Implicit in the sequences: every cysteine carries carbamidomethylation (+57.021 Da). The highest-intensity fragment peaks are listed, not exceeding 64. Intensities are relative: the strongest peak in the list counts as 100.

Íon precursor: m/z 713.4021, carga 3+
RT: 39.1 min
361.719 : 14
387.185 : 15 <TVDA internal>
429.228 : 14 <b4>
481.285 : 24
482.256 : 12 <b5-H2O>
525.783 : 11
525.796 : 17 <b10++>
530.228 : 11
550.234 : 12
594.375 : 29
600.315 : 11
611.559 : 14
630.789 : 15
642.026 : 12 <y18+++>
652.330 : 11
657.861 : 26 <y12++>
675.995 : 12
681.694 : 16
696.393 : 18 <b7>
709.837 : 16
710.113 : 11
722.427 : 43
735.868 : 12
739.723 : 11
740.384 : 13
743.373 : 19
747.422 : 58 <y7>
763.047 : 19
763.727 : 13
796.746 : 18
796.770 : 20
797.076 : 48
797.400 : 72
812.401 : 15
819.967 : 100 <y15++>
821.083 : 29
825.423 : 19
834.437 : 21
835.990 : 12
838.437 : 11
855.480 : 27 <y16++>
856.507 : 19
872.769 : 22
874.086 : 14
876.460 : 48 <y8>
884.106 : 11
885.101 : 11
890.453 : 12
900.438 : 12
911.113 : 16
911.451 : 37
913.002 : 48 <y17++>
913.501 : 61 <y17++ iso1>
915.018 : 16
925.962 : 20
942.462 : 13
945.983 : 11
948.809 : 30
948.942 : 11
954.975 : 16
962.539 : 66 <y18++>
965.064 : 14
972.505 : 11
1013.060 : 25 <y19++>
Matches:
- LTVDAPVKPELVEGITSIEK, 99%
Mods: none | Chemical formula: C96H164N22O32 | Monoisotopic mass: 2137.1882 Da | Bonds covered: 10 of 19 | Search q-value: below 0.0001 | Measured neutral mass: 2137.184 Da | Residues whose order the peaks leave open: P6-V7, P9-E10, L11-V12, G14-K20

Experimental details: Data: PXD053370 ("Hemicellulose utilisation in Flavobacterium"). The sample under study is from Flavobacterium sp. F52. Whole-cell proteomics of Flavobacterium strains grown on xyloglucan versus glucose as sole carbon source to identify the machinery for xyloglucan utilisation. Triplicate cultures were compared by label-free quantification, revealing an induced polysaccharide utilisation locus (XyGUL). Sample conditions: strain: DSM2064 (UW101); material: whole cells; medium: minimal A medium with glucose. The sample was digested using trypsin. Mass spectrometer used: Orbitrap Fusion.